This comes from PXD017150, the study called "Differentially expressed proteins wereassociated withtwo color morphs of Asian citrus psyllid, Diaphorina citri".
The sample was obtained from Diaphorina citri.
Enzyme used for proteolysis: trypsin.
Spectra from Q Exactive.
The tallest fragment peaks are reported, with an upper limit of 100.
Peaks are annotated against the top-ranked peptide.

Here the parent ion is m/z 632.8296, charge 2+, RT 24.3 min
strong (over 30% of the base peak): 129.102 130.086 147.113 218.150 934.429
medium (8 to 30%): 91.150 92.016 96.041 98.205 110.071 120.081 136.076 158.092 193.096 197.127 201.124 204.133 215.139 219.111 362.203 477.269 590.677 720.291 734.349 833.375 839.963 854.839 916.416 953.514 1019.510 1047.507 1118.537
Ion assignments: 147.113 = y1 +K, 218.150 = y2 +A, 219.111 = b2 +FA, 720.291 = b6, 833.375 = b7 +I, 934.429 = b8 +T, 1047.507 = b9 +I, 1118.537 = b10 +A, 129.102 = y1-H2O, 130.086 = y1-NH3, 201.124 = y2-NH3, 916.416 = b8-H2O, 1019.510 = a9, 197.127 = IT-H2O internal, 215.139 = IT internal, 120.081 = F immonium
Potential peptides:
* FADRDDITIAK - high
Mods: none
Formula: C55H89N15O19
Error: -1.0 ppm
Intensity explained: 72%
Bonds covered: 6 of 10
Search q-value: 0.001
Protein: protein disulfide-isomerase (LOC103513225, A0A3Q0J1G5)
Position in protein: 108-118
Observed mass: 1263.645 Da
Stretches of unproven order: F1-A2, D3-D6